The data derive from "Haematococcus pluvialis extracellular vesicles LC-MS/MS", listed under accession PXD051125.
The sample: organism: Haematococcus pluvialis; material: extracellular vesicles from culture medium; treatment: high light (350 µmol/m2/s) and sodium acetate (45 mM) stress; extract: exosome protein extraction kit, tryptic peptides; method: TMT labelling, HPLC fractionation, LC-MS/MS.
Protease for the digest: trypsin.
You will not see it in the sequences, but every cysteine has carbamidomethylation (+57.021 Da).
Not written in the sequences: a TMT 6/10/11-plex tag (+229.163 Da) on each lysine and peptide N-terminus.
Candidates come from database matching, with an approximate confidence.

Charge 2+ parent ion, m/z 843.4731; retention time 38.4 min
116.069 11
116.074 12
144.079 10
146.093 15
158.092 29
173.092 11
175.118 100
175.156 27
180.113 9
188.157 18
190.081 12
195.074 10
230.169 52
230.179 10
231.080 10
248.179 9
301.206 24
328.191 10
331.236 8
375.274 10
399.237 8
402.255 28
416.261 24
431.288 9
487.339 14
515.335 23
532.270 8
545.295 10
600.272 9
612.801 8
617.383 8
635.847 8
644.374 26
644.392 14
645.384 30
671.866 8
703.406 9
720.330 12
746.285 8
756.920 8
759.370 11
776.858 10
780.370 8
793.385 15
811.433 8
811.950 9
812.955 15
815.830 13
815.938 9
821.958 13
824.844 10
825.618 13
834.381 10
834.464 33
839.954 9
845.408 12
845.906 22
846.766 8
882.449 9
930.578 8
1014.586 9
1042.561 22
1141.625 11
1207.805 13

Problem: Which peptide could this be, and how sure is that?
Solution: ATIEQQLQEAGLR (prob. 99%)

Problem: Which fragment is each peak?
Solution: 175.118: y1; 416.261: y4; 545.295: y5; 1042.561: y9; 301.206: b1; 402.255: b2; 515.335: b3; 644.374: b4; 1141.625: b8; 158.092: y1-NH3; 328.191: y3-NH3; 399.237: y4-NH3; 487.339: a3; 834.464: precursor-H2O²⁺; 230.169: tag ion